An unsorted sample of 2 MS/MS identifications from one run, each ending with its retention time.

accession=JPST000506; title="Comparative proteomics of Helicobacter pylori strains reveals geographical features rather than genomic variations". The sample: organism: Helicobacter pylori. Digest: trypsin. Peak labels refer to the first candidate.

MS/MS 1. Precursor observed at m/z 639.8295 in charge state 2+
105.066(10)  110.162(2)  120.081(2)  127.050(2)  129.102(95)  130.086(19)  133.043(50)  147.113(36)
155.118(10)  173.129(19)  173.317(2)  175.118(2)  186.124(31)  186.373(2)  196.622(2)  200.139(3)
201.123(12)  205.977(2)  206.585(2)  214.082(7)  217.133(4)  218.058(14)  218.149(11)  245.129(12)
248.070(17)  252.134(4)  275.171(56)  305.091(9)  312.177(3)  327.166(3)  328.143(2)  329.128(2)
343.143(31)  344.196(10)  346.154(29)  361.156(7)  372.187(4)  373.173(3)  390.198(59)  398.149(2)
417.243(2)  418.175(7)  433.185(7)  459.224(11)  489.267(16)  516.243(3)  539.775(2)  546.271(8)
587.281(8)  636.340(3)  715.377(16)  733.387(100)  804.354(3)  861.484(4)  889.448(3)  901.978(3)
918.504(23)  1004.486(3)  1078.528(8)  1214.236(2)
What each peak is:
147.113  y1 +K
218.149  y2 +A
275.171  y3 +G
390.198  y4 +N[+0.9840]
489.267  y5 +V
636.340  y6 +F
733.387  y7 +P
861.484  y8 +K
918.504  y9 +G
1078.528  y10 +C[+57.0215]
539.775  y10²⁺
201.123  b2 +LS
361.156  b3 +C[+57.0215]
418.175  b4 +G
546.271  b5 +K
1004.486  b9
129.102  y1-H2O
130.086  y1-NH3
200.139  y2-H2O
372.187  y4-H2O
373.173  y4-NH3
343.143  b3-H2O
173.129  a2
186.124  GK internal
217.133  PF-CO internal
218.058  C[+57.0215]G internal
245.129  PF internal
248.070  SC[+57.0215] internal
305.091  SC[+57.0215]G internal
344.196  PFV internal
346.154  C[+57.0215]GK internal
433.185  SC[+57.0215]GK internal
459.224  PFVN[+0.9840] internal
516.243  PFVN[+0.9840]G internal
587.281  PFVN[+0.9840]GA internal
120.081  immonium F
133.043  immonium C(cam)
Putative peptide: LSC[+57.0215]GKPFVN[+0.9840]GAK
Match confidence: 0.99
Other candidates: -
Eluted at 39.5 min

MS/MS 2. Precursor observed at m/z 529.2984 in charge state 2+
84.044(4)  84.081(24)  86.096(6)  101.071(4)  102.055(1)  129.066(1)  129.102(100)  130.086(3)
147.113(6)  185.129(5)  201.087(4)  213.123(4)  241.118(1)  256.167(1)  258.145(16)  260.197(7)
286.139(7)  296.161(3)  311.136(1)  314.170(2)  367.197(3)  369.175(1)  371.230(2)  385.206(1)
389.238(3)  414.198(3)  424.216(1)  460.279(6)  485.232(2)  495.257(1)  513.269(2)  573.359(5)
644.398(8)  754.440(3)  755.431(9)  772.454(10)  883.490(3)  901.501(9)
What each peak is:
147.113  y1 +K
260.197  y2 +L
389.238  y3 +E
460.279  y4 +A
573.359  y5 +L
644.398  y6 +A
772.454  y7 +Q
901.501  y8 +E
286.139  b2 +[+57.0215]-VE
414.198  b3 +Q
485.232  b4 +A
130.086  y1-NH3
371.230  y3-H2O
754.440  y7-H2O
755.431  y7-NH3
883.490  y8-H2O
129.102  a1
258.145  a2
185.129  AL internal
201.087  AE internal
256.167  ALA internal
296.161  LAE-H2O internal
314.170  LAE internal
385.206  ALAE internal
84.044  immonium E-H2O
84.081  immonium K-NH3
86.096  immonium L/I
101.071  immonium Q
102.055  immonium E
Putative peptide: [+57.0215]-VEQALAELK
Match confidence: 0.85
Other candidates: other (0.15)
Eluted at 106.0 min